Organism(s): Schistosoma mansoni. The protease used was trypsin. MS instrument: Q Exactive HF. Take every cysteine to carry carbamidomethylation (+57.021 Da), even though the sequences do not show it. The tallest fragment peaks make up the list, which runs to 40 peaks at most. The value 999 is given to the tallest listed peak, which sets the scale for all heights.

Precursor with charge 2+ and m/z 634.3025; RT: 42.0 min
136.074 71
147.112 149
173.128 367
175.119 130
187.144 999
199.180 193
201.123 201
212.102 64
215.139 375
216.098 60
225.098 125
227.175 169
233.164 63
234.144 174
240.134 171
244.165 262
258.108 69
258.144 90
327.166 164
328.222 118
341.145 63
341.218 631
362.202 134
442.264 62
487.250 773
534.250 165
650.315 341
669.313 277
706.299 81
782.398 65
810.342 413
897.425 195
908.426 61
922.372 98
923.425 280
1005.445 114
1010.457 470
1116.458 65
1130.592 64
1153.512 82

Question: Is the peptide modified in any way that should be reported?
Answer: No.

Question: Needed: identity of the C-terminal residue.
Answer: Lysine, written K.

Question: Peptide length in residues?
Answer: 11 residues long.

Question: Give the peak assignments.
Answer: 147.11: y1 +K | 487.25: y4 +PNE | 650.32: y5 +Y | 810.34: y6 +C | 923.43: y7 +L | 1010.46: y8 +S | 258.14: b3 +GSL | 240.13: b3-H2O | 327.17: b4-H2O | 341.15: internal PNE | 136.07: Y immonium

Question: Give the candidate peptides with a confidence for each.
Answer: GSLSLCYPNEK (99%)

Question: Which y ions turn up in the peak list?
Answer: y1, y4, y5, y6, y7 and y8.